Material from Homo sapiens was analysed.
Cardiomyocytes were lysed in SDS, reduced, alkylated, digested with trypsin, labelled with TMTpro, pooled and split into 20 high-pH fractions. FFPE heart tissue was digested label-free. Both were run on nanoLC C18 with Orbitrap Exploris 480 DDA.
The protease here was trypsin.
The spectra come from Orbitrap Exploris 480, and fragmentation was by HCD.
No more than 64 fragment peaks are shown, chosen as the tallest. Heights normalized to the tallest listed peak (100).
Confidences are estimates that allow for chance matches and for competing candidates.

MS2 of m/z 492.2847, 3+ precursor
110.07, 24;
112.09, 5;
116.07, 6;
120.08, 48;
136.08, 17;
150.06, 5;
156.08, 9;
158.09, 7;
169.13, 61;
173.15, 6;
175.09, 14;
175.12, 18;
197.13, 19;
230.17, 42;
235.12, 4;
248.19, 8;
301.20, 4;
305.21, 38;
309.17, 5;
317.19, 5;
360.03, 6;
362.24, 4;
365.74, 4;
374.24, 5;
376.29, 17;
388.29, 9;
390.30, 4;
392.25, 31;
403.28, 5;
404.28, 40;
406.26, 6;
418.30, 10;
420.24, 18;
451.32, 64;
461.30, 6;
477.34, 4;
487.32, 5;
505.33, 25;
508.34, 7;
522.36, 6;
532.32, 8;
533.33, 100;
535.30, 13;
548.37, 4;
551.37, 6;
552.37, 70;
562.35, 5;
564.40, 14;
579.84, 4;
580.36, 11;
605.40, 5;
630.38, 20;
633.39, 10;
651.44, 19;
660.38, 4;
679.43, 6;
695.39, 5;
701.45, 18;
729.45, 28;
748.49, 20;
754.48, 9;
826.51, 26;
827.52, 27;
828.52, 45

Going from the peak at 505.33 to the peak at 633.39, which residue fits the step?
The gap comes to 128.06. The residue that fits is glutamine (Q), residue mass 128.06.

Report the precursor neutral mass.
It is 1473.832 Da, since (m/z − 1.00728) × 3 gives that value.

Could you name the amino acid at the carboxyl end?
Lysine [K].

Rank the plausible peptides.
(tmtpro)-SLQFDEK(tmtpro)
Confidence: 0.98
Other contenders: none

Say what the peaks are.
451.32,y1
120.08,imm(F)
305.21,tag ion
392.25,b1
505.33,b2
580.36,y2
633.39,b3
605.40,a3
562.35,y2-H2O
487.32,b2-H2O
695.39,y3
477.34,a2
Likely interfering peptide: (tmtpro)-VEPVPVTK(tmtpro), charge 3, m/z 492.98; its peaks: b2 533.33, y2 552.37, b3 630.38, y3 651.44, b4 729.45, y4 748.49